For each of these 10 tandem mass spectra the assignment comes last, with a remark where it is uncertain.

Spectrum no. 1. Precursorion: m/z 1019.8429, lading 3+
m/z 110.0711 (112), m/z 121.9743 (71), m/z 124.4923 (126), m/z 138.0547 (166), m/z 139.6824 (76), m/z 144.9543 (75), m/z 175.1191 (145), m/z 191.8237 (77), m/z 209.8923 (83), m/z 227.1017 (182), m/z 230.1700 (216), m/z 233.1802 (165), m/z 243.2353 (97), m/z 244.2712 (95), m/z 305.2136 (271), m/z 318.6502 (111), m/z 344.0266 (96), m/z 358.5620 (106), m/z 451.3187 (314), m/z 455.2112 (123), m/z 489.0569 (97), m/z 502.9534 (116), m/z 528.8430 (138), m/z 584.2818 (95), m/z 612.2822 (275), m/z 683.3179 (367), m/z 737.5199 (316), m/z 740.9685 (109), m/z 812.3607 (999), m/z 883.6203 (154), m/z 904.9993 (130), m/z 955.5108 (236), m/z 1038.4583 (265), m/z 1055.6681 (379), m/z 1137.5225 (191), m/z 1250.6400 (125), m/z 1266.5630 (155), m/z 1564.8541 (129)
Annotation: y1 at 451.3187, y2 at 883.6203, y4 at 1055.6681, y9 at 1564.8541, b3 at 612.2822, b4 at 683.3179, b5 at 812.3607, b7 at 1038.4583, b8 at 1137.5225, b9 at 1266.5630, a3 at 584.2818, internal-EP at 227.1017, internal-EPEV at 455.2112, imm. H at 110.0711, tag ion at 305.2136
Rank 1: [+304.2071]-SC[+45.9877]AAEPEVEPEAHEGDGDK[+304.2071]K[+304.2071] as its M+1 isotope (confidence 0.90)

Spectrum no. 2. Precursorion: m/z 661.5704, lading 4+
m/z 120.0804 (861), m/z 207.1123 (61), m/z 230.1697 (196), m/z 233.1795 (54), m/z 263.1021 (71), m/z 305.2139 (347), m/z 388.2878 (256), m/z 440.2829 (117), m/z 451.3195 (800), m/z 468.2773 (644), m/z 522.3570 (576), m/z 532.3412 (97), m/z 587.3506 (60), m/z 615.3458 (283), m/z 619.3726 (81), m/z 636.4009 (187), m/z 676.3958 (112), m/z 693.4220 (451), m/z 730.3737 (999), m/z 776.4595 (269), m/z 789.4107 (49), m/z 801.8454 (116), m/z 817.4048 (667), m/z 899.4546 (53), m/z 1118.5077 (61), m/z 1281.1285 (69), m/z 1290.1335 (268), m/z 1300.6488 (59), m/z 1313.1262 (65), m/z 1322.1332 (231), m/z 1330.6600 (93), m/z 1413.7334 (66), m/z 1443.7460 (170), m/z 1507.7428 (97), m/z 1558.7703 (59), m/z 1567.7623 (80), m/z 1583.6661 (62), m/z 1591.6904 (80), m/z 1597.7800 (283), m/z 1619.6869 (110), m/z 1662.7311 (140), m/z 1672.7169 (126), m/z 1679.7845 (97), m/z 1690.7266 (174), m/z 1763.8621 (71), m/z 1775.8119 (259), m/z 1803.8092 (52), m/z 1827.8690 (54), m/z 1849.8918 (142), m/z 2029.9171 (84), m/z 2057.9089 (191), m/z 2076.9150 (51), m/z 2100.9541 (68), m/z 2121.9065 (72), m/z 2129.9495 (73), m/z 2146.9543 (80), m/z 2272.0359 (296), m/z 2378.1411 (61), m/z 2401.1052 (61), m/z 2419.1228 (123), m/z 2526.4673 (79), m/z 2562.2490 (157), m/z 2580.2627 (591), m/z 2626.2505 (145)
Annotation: y1 at 451.3195, y2 at 522.3570, y3 at 636.4009, y4 at 693.4220, y14 at 1679.7845, b1 at 468.2773, b2 at 615.3458, b3 at 730.3737, b4 at 817.4048, b12 at 1619.6869, b13 at 1690.7266, b14 at 1803.8092, b17 at 2121.9065, y3-NH3 at 619.3726, y4-NH3 at 676.3958, y5-CH4SO at 776.4595, y13-CH4SO at 1558.7703, y16-CH4SO at 1849.8918, b13-H2O at 1672.7169, b17-CH4SO at 2057.9089, a1 at 440.2829, a2 at 587.3506, a4 at 789.4107, a12 at 1591.6904, a13 at 1662.7311, a14 at 1775.8119, precursor++ at 1322.1332, internal-FD at 263.1021, imm. F at 120.0804, tag ion at 305.2139
Rank 1: (tmtpro)-YFDSFGDLSSASAIM(ox)GNAK(tmtpro), carrying a calcium ion in place of two protons (+37.947 Da) at an undetermined site (confidence 0.90)

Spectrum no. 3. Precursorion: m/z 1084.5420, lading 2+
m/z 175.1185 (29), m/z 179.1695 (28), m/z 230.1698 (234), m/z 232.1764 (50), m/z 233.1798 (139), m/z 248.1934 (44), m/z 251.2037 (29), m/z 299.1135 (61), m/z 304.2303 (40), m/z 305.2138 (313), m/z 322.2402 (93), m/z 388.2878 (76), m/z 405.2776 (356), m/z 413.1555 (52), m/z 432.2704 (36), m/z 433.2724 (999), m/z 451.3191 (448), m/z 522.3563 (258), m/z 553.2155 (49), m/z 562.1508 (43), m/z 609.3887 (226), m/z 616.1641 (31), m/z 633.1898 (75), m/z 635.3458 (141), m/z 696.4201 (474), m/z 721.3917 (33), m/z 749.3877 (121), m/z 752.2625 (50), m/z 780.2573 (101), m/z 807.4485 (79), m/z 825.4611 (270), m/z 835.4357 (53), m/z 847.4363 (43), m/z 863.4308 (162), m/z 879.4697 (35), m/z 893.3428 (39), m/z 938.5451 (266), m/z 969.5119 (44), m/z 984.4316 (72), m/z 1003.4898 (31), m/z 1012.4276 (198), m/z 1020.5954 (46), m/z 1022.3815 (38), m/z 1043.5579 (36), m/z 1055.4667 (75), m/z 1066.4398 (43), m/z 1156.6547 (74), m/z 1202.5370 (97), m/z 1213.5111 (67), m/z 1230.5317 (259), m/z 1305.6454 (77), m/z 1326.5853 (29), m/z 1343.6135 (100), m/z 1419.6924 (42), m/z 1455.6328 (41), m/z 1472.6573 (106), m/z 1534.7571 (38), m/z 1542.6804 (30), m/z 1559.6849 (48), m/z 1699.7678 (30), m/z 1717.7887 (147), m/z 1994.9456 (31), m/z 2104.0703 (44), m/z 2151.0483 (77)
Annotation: y1 at 451.3191, y2 at 522.3563, y3 at 609.3887, y4 at 696.4201, y5 at 825.4611, y6 at 938.5451, y8 at 1156.6547, y9 at 1305.6454, y10 at 1419.6924, b1 at 433.2724, b2 at 635.3458, b3 at 749.3877, b4 at 863.4308, b5 at 1012.4276, b7 at 1230.5317, b8 at 1343.6135, b9 at 1472.6573, b10 at 1559.6849, y5-H2O at 807.4485, b6-NH3 at 1066.4398, b7-NH3 at 1213.5111, b8-NH3 at 1326.5853, b9-NH3 at 1455.6328, a1 at 405.2776, a3 at 721.3917, a4 at 835.4357, a5 at 984.4316, a7 at 1202.5370, tag ion at 305.2138
Rank 1: [+304.2071]-QW[+15.9949]NNC[+45.9877]AFLESSAK[+304.2071] (confidence 0.40)

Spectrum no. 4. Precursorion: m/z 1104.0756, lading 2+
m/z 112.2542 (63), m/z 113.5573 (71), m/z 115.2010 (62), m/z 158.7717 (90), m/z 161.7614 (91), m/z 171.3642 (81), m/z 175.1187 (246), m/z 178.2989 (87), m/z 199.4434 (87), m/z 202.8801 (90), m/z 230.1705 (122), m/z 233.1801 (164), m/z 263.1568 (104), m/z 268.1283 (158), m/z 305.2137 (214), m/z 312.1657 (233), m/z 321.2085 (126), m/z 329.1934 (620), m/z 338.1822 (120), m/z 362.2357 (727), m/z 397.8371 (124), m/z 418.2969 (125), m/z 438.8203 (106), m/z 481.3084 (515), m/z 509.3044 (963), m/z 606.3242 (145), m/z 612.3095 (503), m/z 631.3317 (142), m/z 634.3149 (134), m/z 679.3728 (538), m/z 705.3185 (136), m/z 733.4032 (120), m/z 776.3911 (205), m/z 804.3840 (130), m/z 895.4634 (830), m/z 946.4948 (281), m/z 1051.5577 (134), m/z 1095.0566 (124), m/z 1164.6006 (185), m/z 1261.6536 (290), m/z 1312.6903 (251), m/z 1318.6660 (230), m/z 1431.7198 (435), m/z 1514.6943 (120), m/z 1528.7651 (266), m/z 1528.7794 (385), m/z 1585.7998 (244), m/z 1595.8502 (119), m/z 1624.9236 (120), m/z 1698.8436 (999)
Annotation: y1 at 175.1187, y3 at 329.1934, y6 at 612.3095, y9 at 895.4634, y11 at 1051.5577, y12 at 1164.6006, y13 at 1261.6536, y13++ at 631.3317, y14 at 1318.6660, y15 at 1431.7198, y16 at 1528.7794, y17 at 1585.7998, y18 at 1698.8436, b1 at 362.2357, b2 at 509.3044, b4 at 679.3728, b7 at 946.4948, b11 at 1312.6903, b14 at 1595.8502, y3-NH3 at 312.1657, a2 at 481.3084, internal-P(ox)GP at 268.1283, tag ion at 305.2137
Rank 1: (tmtpro)-GFP(ox)GPP(ox)GPP(ox)GVP(ox)GLPGEPGR (confidence 0.75)

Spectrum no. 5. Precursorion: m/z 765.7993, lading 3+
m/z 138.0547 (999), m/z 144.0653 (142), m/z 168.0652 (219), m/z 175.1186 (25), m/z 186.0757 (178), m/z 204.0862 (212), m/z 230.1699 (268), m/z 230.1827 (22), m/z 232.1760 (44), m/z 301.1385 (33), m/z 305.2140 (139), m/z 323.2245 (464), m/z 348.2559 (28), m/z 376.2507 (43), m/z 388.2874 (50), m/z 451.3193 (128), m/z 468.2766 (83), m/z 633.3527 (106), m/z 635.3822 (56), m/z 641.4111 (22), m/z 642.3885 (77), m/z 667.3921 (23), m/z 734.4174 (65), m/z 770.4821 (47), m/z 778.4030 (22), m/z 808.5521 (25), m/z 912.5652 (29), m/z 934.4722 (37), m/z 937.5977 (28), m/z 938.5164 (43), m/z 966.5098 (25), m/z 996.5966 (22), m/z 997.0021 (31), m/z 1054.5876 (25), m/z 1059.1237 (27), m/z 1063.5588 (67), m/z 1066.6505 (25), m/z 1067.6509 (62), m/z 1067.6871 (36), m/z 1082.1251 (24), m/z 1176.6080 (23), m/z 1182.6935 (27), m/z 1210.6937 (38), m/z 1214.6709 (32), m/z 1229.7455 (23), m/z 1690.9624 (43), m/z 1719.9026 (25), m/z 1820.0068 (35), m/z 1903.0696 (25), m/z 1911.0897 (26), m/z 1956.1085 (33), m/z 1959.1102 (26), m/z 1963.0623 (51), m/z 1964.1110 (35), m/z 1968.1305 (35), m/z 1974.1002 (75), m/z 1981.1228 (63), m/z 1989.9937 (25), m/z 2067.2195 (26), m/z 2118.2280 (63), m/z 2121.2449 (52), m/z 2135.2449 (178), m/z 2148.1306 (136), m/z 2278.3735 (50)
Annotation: y1 at 451.3193, y5 at 1229.7455, b1 at 376.2507, b2 at 808.5521, b3 at 937.5977, b4 at 1066.6505, b6 at 1210.6937, y3-H2O at 1067.6871, a1 at 348.2559, a6 at 1182.6935, tag ion at 305.2140
Rank 1: (tmtpro)-AK(tmtpro)EEGSW(ox)K(tmtpro)K(tmtpro) (confidence 0.40)

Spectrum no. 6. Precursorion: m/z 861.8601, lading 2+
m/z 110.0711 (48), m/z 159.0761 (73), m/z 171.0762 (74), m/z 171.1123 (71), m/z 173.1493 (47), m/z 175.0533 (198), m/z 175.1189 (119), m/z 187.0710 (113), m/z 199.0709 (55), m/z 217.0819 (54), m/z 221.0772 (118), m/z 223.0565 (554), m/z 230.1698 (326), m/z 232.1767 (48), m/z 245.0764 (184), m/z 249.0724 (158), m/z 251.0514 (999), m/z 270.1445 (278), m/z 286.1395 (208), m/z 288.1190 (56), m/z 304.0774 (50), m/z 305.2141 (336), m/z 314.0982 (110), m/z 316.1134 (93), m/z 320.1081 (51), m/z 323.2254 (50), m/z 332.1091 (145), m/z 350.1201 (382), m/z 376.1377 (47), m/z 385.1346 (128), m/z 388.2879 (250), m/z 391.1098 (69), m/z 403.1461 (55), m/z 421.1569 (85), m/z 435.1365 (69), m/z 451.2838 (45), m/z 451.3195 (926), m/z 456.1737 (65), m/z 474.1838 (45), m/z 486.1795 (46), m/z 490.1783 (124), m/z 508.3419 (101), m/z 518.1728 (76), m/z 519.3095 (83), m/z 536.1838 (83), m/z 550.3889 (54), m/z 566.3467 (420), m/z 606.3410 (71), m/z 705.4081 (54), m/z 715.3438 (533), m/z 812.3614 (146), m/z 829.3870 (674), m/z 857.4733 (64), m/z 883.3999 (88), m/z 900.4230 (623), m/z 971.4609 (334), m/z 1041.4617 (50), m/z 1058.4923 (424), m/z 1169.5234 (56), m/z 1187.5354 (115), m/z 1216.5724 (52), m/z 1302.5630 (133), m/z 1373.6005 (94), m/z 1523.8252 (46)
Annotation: y1 at 451.3195, y2 at 566.3467, y3 at 715.3438, y4 at 829.3870, y5 at 900.4230, y6 at 971.4609, y7 at 1058.4923, y8 at 1187.5354, y9 at 1302.5630, y10 at 1373.6005, b2 at 251.0514, b3 at 350.1201, b4 at 421.1569, b5 at 536.1838, y4-NH3 at 812.3614, y5-NH3 at 883.3999, y7-NH3 at 1041.4617, y8-H2O at 1169.5234, b3-H2O at 332.1091, b4-H2O at 403.1461, b5-H2O at 518.1728, a2 at 223.0565, internal-SA at 159.0761, internal-VA at 171.1123, internal-AD at 187.0710, internal-ES-H2O at 199.0709, internal-ES at 217.0819, internal-C[+45.9877]V-CO at 221.0772, internal-DE at 245.0764, internal-C[+45.9877]V at 249.0724, internal-VAD at 286.1395, internal-ESA at 288.1190, internal-ADE at 316.1134, internal-C[+45.9877]VA at 320.1081, internal-C[+45.9877]VAD at 435.1365, tag ion at 305.2141
Rank 1: TC[+45.9877]VADESAANC[+45.9877]DK[+304.2071] (confidence 0.90)

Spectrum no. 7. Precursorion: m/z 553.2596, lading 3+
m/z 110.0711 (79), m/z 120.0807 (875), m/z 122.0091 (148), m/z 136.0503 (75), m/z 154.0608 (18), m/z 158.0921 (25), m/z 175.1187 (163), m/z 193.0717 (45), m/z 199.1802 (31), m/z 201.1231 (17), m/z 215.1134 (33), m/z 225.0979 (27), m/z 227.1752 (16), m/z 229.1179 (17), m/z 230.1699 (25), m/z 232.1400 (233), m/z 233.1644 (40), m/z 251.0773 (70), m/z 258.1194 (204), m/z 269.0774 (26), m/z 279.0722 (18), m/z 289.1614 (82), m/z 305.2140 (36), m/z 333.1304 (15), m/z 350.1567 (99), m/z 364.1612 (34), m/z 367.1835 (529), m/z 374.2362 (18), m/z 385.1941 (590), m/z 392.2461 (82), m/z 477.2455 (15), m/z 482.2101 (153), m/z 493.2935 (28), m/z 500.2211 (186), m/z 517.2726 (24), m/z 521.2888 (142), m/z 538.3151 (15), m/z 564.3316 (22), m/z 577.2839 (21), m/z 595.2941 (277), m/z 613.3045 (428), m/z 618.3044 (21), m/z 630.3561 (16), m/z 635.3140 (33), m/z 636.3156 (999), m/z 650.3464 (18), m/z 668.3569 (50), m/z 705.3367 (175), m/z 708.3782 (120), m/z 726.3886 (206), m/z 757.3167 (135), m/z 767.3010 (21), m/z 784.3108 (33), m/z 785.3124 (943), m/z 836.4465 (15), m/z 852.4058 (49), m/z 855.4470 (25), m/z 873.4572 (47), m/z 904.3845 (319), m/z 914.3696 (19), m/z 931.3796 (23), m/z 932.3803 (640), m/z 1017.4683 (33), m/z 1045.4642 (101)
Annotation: y1 at 175.1187, y2 at 232.1400, y3 at 385.1941, y4 at 500.2211, y5 at 613.3045, y6 at 726.3886, y7 at 873.4572, b1 at 392.2461, b2 at 521.2888, b3 at 636.3156, b4 at 785.3124, b5 at 932.3803, b6 at 1045.4642, y1-NH3 at 158.0921, y2-NH3 at 215.1134, y3-H2O at 367.1835, y4-H2O at 482.2101, y5-H2O at 595.2941, y6-H2O at 708.3782, y7-H2O at 855.4470, b3-H2O at 618.3044, b4-H2O at 767.3010, b5-H2O at 914.3696, a2 at 493.2935, a4 at 757.3167, a5 at 904.3845, a6 at 1017.4683, internal-IL-CO at 199.1802, internal-LD-CO at 201.1231, internal-IL at 227.1752, internal-LD at 229.1179, imm. H at 110.0711, imm. F at 120.0807, tag ion at 305.2140
Rank 1: [+304.2071]-SEDC[+45.9877]FILDH[+15.9949]GR (confidence 0.40)

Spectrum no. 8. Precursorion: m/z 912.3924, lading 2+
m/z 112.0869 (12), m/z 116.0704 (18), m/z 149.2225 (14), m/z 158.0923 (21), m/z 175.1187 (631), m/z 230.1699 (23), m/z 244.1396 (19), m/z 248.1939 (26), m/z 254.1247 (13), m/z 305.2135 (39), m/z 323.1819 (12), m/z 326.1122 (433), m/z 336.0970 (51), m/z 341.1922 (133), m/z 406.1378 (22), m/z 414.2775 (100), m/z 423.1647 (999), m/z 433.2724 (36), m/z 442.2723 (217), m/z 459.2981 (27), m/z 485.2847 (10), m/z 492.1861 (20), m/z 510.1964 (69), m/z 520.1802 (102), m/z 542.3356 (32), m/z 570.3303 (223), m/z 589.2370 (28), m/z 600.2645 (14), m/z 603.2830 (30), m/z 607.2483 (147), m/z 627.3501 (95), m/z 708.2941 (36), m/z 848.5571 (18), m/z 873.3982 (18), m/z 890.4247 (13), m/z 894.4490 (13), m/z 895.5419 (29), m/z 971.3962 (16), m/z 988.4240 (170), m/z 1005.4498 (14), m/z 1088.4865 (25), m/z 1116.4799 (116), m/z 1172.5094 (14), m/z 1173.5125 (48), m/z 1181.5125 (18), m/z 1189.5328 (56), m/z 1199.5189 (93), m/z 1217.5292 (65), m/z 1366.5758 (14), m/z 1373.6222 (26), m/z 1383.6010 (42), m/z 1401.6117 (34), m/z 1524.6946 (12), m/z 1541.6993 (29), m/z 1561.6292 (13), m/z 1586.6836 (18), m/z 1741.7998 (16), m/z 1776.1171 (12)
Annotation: y1 at 175.1187, y2 at 326.1122, y3 at 423.1647, y4 at 510.1964, y5 at 607.2483, y6 at 708.2941, b1 at 442.2723, b2 at 570.3303, b3 at 627.3501, b5 at 873.3982, b6 at 988.4240, b7 at 1116.4799, b8 at 1217.5292, b10 at 1401.6117, y1-NH3 at 158.0923, y3-NH3 at 406.1378, y4-H2O at 492.1861, y5-H2O at 589.2370, b6-NH3 at 971.3962, b8-H2O at 1199.5189, b8-H2O++ at 600.2645, b10-H2O at 1383.6010, a1 at 414.2775, a2 at 542.3356, a7 at 1088.4865, a8 at 1189.5328, a10 at 1373.6222, imm. R-NH3 at 112.0869, tag ion at 305.2135
Rank 1: [+304.2071]-HQGPC[+45.9877]DQTPSPC[+47.9847]R (confidence 0.40)

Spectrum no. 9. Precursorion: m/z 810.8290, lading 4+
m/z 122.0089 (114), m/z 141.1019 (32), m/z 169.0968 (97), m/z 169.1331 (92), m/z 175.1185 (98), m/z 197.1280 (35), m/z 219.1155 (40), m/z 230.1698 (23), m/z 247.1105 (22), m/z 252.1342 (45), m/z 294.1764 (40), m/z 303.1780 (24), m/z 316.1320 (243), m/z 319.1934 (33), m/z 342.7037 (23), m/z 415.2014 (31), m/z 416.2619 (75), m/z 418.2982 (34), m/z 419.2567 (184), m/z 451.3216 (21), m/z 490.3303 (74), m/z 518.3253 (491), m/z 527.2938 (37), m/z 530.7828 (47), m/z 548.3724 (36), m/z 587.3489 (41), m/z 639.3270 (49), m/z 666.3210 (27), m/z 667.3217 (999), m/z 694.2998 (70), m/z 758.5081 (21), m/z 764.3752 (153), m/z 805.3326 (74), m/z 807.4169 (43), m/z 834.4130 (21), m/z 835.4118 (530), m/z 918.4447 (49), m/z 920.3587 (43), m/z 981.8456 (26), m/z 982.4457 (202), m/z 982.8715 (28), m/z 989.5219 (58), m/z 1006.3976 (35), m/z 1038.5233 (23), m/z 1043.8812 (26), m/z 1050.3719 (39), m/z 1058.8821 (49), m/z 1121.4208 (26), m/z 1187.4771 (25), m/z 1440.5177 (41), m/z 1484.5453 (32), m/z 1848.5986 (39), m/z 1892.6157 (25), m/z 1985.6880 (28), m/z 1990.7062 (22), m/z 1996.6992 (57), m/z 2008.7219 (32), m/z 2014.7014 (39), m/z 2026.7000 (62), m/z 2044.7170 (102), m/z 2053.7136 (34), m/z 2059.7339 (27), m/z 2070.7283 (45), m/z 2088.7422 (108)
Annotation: y1 at 175.1185, y2 at 303.1780, y3 at 416.2619, y5 at 694.2998, y9 at 1187.4771, y16 at 1892.6157, y18 at 2088.7422, b1 at 419.2567, b2 at 518.3253, b3 at 667.3217, b4 at 764.3752, b5 at 835.4118, b6 at 982.4457, y4-H2O at 527.2938, y6-H2O at 805.3326, y7-NH3 at 920.3587, y8-H2O at 1006.3976, y18-H2O at 2070.7283, y20-NH3++ at 1121.4208, b6-CH4SO at 918.4447, a2 at 490.3303, a3 at 639.3270, a5 at 807.4169, internal-PA-CO at 141.1019, internal-PA at 169.0968, internal-PV-CO at 169.1331, internal-PV at 197.1280, internal-M[+15.9949]V-CO at 219.1155, internal-M[+15.9949]V at 247.1105, internal-PAM[+15.9949] at 316.1320, internal-PAM[+15.9949]V at 415.2014
Rank 1: (tmtpro)-NVC(mmts)PAM(ox)VAPVC(mmts)GSDASTYSNEC(mmts)ELQR + a calcium ion in place of two protons (+37.947 Da) (site open) (confidence 0.40)

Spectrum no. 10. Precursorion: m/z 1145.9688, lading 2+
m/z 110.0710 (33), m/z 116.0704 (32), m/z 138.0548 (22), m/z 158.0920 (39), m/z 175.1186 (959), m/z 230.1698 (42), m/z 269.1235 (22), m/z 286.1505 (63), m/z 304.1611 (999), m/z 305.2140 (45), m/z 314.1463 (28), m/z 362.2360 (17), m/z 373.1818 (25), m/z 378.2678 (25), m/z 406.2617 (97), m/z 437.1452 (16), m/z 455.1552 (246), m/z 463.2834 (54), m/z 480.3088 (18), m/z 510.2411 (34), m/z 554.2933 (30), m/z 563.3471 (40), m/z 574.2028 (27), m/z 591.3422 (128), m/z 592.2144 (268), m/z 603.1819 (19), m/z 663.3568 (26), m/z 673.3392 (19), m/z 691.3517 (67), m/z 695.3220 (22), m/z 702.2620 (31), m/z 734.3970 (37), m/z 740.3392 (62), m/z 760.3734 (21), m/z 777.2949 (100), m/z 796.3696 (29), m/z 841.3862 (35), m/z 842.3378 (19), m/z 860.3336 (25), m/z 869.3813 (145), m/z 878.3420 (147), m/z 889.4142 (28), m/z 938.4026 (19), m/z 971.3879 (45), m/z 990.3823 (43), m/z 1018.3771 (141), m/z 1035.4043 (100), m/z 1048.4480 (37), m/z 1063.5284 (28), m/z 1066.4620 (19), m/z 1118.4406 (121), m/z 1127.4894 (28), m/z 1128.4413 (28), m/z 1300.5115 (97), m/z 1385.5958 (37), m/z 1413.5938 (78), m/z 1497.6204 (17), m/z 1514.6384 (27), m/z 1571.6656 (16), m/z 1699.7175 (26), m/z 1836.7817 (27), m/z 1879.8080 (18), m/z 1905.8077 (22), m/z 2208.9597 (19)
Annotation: y1 at 175.1186, y2 at 304.1611, y3 at 455.1552, y4 at 592.2144, y6 at 777.2949, y7 at 878.3420, y9 at 1048.4480, b1 at 406.2617, b2 at 463.2834, b3 at 591.3422, b4 at 740.3392, b5 at 869.3813, b6 at 1018.3771, b9 at 1300.5115, b10 at 1413.5938, b11 at 1514.6384, b12 at 1571.6656, b13 at 1699.7175, b14 at 1836.7817, y1-NH3 at 158.0920, y2-H2O at 286.1505, y3-H2O at 437.1452, y4-H2O at 574.2028, y5-H2O at 702.2620, y7-H2O at 860.3336, y10-H2O at 1127.4894, b11-NH3 at 1497.6204, a1 at 378.2678, a3 at 563.3471, a5 at 841.3862, a6 at 990.3823, a10 at 1385.5958, internal-PGITGQ at 554.2933, imm. H at 110.0710, tag ion at 305.2140
Rank 1: [+304.2071]-TGQC[+45.9877]EC[+45.9877]QPGITGQHC[+47.9847]ER (confidence 0.40)

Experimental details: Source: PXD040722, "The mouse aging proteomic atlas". Sample: Mus musculus. The protease used was trypsin. MS/MS acquired on Orbitrap Fusion Lumos.